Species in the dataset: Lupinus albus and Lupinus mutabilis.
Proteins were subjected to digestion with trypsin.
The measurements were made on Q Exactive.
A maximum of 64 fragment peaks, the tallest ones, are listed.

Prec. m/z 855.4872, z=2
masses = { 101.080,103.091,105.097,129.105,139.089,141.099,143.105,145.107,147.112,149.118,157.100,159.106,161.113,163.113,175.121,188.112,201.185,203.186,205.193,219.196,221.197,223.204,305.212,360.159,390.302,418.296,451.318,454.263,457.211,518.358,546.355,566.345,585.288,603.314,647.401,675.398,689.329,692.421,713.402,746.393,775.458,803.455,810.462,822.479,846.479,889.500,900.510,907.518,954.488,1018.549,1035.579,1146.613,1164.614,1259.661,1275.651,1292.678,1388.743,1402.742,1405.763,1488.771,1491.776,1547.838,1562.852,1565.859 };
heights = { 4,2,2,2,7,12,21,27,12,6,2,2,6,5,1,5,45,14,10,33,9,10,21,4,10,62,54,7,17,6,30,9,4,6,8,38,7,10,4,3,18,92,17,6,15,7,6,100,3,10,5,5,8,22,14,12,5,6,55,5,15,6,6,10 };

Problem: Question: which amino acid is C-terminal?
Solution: K (lysine).

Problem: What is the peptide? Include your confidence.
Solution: [iTRAQ8plex]-LQEQPPFDK[iTRAQ8plex] (prob. 99%)

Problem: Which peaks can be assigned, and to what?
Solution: intact tag = 305.21 | a1 = 390.30 | b1 = 418.30 | y1 = 451.32 | y5++ = 454.26 | internal PPFD = 457.21 | a2 = 518.36 | b2 = 546.36 | y2 = 566.35 | a3 = 647.40 | b3 = 675.40 | a4 = 775.46 | b4 = 803.46 | y4 = 810.46 | parent-H2O++ = 846.48 | y5-H2O = 889.50 | b5 = 900.51 | y5 = 907.52 | y6-NH3 = 1018.55 | y6 = 1035.58 | y7-H2O = 1146.61 | y7 = 1164.61 | b8 = 1259.66 | y8-NH3 = 1275.65 | y8 = 1292.68

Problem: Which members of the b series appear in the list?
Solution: b1, b2, b3, b4, b5 and b8.